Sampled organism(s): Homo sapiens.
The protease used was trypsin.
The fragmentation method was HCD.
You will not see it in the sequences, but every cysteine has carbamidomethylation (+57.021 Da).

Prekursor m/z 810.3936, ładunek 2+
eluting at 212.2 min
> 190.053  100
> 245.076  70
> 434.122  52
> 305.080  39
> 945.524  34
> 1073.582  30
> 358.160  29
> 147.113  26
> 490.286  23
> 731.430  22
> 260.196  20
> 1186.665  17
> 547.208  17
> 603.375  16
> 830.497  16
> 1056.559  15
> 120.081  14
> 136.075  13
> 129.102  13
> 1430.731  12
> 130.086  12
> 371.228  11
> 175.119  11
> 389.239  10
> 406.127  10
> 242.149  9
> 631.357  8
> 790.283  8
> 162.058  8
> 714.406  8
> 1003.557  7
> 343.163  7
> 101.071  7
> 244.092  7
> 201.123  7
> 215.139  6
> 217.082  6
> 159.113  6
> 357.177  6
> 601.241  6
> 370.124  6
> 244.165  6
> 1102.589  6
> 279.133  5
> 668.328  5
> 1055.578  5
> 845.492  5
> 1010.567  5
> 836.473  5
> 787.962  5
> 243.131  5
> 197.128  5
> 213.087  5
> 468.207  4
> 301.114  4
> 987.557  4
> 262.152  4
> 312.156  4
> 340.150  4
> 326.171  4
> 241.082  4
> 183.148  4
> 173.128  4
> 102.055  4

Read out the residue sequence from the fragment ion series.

Precursor m/z 810.3936 at 2+ works out to 1618.773 Da neutral mass.

With water plus a proton (19.018) as the starting point, the y ladder from the C-terminus reads:
y1 147.113: +128.095 = K
y2 260.196: +113.083 = L/I
y3 389.239: +129.043 = E
y4 490.286: +101.047 = T
y5 603.375: +113.089 = L/I
y6 731.430: +128.055 = Q
y7 830.497: +99.067 = V
y8 945.524: +115.027 = D
y9 1073.582: +128.058 = Q
y10 1186.665: +113.083 = L/I
y12 1430.731: +244.066 = possibly D + E (order not shown)
Step from the final y ion to the whole peptide (MH+): 189.05 = M(+15.99) with the terminal +42.01

From the N-terminus, the b series, with one proton (1.007) as its origin:
b1 190.053: +189.046 = M(+15.99) with the terminal +42.01
b2 305.080: +115.027 = D
b3 434.122: +129.042 = E
b4 547.208: +113.086 = L/I

Answer: the peptide is (ac)-M(ox)DELQDVQLTEIK, with calculated mass 1618.776 Da. These steps cannot tell L from I.

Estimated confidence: firm, 99%
Fragment annotation:
| m/z | ion |
|---|---|
| 101.071 | immonium Q |
| 102.055 | immonium E |
| 129.102 | y1-H2O |
| 130.086 | y1-NH3 |
| 147.113 | y1 |
| 162.058 | a1 |
| 190.053 | b1 |
| 197.128 | internal LT-H2O |
| 215.139 | internal LT |
| 217.082 | internal DE-CO |
| 241.082 | b2-CH4SO |
| 242.149 | internal LQ |
| 243.131 | internal EL |
| 244.092 | internal QD |
| 245.076 | internal DE |
| 260.196 | y2 |
| 305.080 | b2 |
| 340.150 | internal DEL-H2O |
| 343.163 | internal QDV |
| 357.177 | internal LQD |
| 358.160 | internal DEL |
| 370.124 | b3-CH4SO |
| 371.228 | y3-H2O |
| 389.239 | y3 |
| 406.127 | a3 |
| 434.122 | b3 |
| 490.286 | y4 |
| 547.208 | b4 |
| 603.375 | y5 |
| 714.406 | y6-NH3 |
| 731.430 | y6 |
| 830.497 | y7 |
| 945.524 | y8 |
| 1055.578 | y9-H2O |
| 1056.559 | y9-NH3 |
| 1073.582 | y9 |
| 1186.665 | y10 |
| 1430.731 | y12 |